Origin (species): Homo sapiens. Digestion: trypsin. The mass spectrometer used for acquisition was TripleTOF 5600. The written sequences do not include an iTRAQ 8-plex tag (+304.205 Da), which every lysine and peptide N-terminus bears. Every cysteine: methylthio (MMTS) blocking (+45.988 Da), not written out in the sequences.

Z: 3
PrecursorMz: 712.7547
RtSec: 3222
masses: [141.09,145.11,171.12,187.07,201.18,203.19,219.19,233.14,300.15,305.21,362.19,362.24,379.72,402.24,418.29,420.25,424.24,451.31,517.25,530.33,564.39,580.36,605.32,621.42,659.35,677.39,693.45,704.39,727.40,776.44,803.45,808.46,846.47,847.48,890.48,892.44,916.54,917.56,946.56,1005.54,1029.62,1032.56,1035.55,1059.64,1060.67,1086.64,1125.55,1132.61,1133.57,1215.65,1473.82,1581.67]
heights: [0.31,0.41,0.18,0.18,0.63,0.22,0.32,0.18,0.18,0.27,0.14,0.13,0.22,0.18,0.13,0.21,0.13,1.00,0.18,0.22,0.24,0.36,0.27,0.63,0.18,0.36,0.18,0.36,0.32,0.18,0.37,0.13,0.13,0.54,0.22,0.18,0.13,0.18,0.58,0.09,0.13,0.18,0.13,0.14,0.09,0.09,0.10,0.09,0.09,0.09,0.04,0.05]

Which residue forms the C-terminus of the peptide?
Lysine, K.

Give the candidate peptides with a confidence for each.
1. GENVVLLGEIDLEK, probability 99%

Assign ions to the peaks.
m/z 451.31: y1
m/z 803.45: b5
m/z 580.36: y2
m/z 704.39: b4
m/z 305.21: whole tag
m/z 605.32: b3
m/z 693.45: y3
m/z 362.24: b1
m/z 808.46: y4
m/z 916.54: b6
m/z 1029.62: b7
m/z 1086.64: b8